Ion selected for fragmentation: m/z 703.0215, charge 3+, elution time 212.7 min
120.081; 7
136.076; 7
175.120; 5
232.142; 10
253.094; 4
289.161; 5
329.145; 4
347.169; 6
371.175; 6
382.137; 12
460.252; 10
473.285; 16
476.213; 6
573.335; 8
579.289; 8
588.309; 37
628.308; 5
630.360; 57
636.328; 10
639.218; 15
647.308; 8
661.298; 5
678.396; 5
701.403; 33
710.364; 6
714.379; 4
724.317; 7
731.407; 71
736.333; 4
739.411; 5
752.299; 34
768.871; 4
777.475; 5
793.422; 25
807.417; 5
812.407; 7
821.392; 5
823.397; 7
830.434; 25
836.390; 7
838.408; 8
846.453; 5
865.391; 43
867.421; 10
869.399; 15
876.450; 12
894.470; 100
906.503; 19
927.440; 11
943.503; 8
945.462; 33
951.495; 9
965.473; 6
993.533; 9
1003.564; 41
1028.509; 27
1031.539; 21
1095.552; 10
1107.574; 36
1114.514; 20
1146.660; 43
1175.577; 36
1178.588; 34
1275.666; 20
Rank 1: GAEAFLQDPAGGVYTGLIDGR
Confidence: very strong
Theoretical neutral mass: 2106.0382 Da | Mass error: +2.1 ppm | Bonds covered: 13 of 20 | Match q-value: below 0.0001 | Taxon: Toxoplasma gondii | Stretches of unproven order: G1-A4, L6-D8, P9-A10
Assignments:
120.081	Imm-F
136.076	Imm-Y
175.120	y1
232.142	y2
329.145	b4
347.169	y3
460.252	y4
476.213	b5
573.335	y5
630.360	y6
714.379	y7-NH3
731.407	y7
807.417	y16-H2O(2+)
876.450	y8-H2O
894.470	y8
993.533	y9
1107.574	y11
1114.514	b12
1275.666	y13

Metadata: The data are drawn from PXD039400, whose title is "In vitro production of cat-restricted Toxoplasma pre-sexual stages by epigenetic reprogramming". Species listed for the study: Homo sapiens and Toxoplasma gondii RH. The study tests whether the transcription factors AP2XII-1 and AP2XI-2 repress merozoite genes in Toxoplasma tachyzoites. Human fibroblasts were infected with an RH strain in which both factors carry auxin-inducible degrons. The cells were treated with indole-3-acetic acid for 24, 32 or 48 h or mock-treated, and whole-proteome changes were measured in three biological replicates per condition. The sample: strain: RH AP2XII-1 mAID / AP2XI-2 mAID; material: infected human foreskin fibroblast cells; genotype: AP2XII-1 and AP2XI-2 conditional double knockdown (auxin-inducible degron); treatment: indole-3-acetic acid (AP2 depletion); time: 48 h; medium: DMEM with 10% fetal bovine serum. Digestion was done with trypsin. The instrument was Q Exactive HF.